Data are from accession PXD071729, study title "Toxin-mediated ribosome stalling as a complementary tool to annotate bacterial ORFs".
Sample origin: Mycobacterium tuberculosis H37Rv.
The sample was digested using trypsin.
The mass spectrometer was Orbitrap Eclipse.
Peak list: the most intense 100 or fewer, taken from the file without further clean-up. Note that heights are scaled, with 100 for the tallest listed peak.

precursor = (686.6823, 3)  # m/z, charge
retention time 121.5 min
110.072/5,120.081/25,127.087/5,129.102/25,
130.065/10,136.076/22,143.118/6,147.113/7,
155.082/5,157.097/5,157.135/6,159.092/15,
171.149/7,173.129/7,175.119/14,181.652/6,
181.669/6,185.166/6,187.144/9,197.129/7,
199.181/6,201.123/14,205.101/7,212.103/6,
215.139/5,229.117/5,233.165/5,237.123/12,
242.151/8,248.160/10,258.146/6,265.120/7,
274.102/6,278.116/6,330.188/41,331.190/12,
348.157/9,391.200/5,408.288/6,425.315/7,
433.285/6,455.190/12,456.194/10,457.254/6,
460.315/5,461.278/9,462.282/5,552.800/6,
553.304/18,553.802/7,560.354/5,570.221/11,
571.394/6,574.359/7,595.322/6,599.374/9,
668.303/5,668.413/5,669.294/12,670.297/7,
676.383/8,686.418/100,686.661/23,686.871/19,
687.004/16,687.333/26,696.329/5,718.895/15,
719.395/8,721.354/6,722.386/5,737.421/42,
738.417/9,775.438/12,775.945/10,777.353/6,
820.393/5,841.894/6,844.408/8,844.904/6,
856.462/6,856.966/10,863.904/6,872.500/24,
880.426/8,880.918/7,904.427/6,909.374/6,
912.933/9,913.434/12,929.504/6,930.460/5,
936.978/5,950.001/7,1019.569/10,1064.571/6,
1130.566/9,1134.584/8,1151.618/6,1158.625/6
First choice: YTTIQNWSNNVYNLVTK - almost certain, 99%
Bonds covered: 9 of 16; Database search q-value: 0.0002; Order taken from the database: Y1-T2, T3-N6, N9-V11, L14-V15
Peaks accounted for: 129.102 y1-H2O, 136.076 imm. Y, 147.113 y1, 159.092 imm. W, 237.123 a2, 248.160 y2, 265.120 b2, 348.157 b3-H2O, 460.315 y4, 574.359 y5, 721.354 b6, 737.421 y6, 1064.571 y9, 1134.584 y10-NH3, 1151.618 y10